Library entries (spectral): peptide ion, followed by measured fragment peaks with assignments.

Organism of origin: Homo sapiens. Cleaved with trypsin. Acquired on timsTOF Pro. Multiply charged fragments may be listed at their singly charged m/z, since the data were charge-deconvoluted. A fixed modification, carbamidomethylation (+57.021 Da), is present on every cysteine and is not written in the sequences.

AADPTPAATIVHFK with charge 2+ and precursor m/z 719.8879
983.570 -> I=999 "y9+"
1438.741 -> I=122
431.242 -> I=94 "y3+"
1181.673 -> I=93 "y11+"
690.394 -> I=86
815.473 -> I=79 "y7+"
456.213 -> I=71 "b5+"
886.525 -> I=51 "y8+"
493.772 -> I=47
745.445 -> I=46
1440.833 -> I=46
533.810 -> I=44 "y10-H2O++"
1105.503 -> I=41
531.314 -> I=39
569.835 -> I=37
582.333 -> I=37 "y11-H2O++"
252.098 -> I=37
766.344 -> I=36
341.143 -> I=33
596.330 -> I=32
1422.714 -> I=32
610.330 -> I=30
470.229 -> I=30
552.328 -> I=29
494.309 -> I=28
296.187 -> I=27
1096.519 -> I=26
725.458 -> I=25
279.096 -> I=25
314.128 -> I=25
323.173 -> I=24
611.317 -> I=24
530.309 -> I=23 "y4+"
583.314 -> I=23
592.323 -> I=23
548.298 -> I=23
940.496 -> I=23
406.139 -> I=23
648.860 -> I=23 "y12++"
1084.617 -> I=22 "y10+"
240.132 -> I=22
607.329 -> I=22
1094.606 -> I=22
710.875 -> I=22 "precursor-H2O++"
294.176 -> I=22 "y2+"
286.137 -> I=22
743.293 -> I=22
491.283 -> I=22
384.207 -> I=21 "int(VHF)"
434.211 -> I=20
853.392 -> I=19
837.461 -> I=19
276.169 -> I=19
273.172 -> I=18
386.245 -> I=17
387.133 -> I=17
1089.521 -> I=17
1083.567 -> I=16
984.478 -> I=16
612.220 -> I=16
764.455 -> I=16
990.499 -> I=16
744.429 -> I=16 "y6+"
1278.681 -> I=16 "y12-H2O+"
Posterior probability: 0.99

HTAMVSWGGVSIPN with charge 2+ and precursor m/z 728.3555
1226.603 -> I=999 "b12+"
1095.505 -> I=925 "b11-H2O+"
1208.591 -> I=905 "b12-H2O+"
1113.516 -> I=763 "b11+"
927.415 -> I=684 "b9+"
540.259 -> I=517 "b5+"
1026.483 -> I=460 "b10+"
230.112 -> I=377 "y2+"
870.392 -> I=359 "b8+"
813.373 -> I=344 "b7+"
627.294 -> I=315 "b6+"
908.521 -> I=291
809.449 -> I=285
441.193 -> I=216 "b4+"
2074.014 -> I=192
609.282 -> I=178 "b6-H2O+"
1588.713 -> I=162
998.488 -> I=127 "y10-NH3+"
1198.599 -> I=112 "a12+"
681.354 -> I=100
1645.848 -> I=98
513.248 -> I=85
1123.569 -> I=77
1431.713 -> I=73
643.307 -> I=73
283.136 -> I=73
1248.580 -> I=71
741.336 -> I=71
1831.867 -> I=70
1814.822 -> I=68
1484.725 -> I=68
1067.507 -> I=67
827.389 -> I=65
595.354 -> I=54
756.390 -> I=53
1190.573 -> I=53
598.295 -> I=52
1773.895 -> I=52
845.434 -> I=52
786.385 -> I=52
343.195 -> I=51 "y3+"
796.911 -> I=49
1128.507 -> I=49
508.225 -> I=47
605.300 -> I=45
1162.586 -> I=45
1474.723 -> I=45
801.439 -> I=44
493.271 -> I=43
413.193 -> I=42
670.725 -> I=42
900.513 -> I=41
997.492 -> I=41
1383.648 -> I=41
1958.973 -> I=41
530.238 -> I=40
1008.534 -> I=40
1086.534 -> I=39
1022.517 -> I=39
909.403 -> I=39 "b9-H2O+"
1884.828 -> I=39
740.374 -> I=38
1247.578 -> I=38
1669.839 -> I=37
Posterior probability: 0.99

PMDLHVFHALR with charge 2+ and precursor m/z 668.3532
1335.702 -> I=999 "precursor+"
643.368 -> I=573 "y5+"
879.496 -> I=510 "y7+"
344.125 -> I=494 "b3+"
742.437 -> I=489 "y6+"
993.582 -> I=470
1238.646 -> I=187 "y10+"
992.588 -> I=160 "y8+"
1107.605 -> I=135 "y9+"
496.301 -> I=114 "y4+"
693.334 -> I=108 "b6+"
594.267 -> I=101 "b5+"
479.267 -> I=98 "y4-NH3+"
666.340 -> I=89
440.243 -> I=60 "y7++"
483.234 -> I=59
413.208 -> I=59
475.238 -> I=58
445.267 -> I=58
545.798 -> I=58 "y9-NH3++"
523.254 -> I=57
596.281 -> I=57
566.281 -> I=57
725.415 -> I=56 "y6-NH3+"
595.289 -> I=56
466.238 -> I=56
659.840 -> I=56 "precursor-NH3++"
332.198 -> I=53
496.792 -> I=53 "y8++"
1080.738 -> I=51
1020.508 -> I=50
414.200 -> I=48
362.151 -> I=46
360.247 -> I=45
440.761 -> I=44
237.170 -> I=44
592.304 -> I=43
917.411 -> I=43
744.356 -> I=40
439.197 -> I=37 "b4-H2O+"
536.788 -> I=36
873.453 -> I=36
620.842 -> I=36
356.174 -> I=35 "int(FHA)"
566.308 -> I=35
356.055 -> I=33
715.374 -> I=33
754.428 -> I=33
360.150 -> I=31
610.834 -> I=30
360.195 -> I=30
776.377 -> I=29
318.138 -> I=29
744.455 -> I=29
1250.636 -> I=28
812.458 -> I=28
682.410 -> I=28
750.376 -> I=28
865.474 -> I=26
951.457 -> I=26
753.424 -> I=26
322.206 -> I=25
752.429 -> I=25
1047.386 -> I=22
Posterior probability: 0.99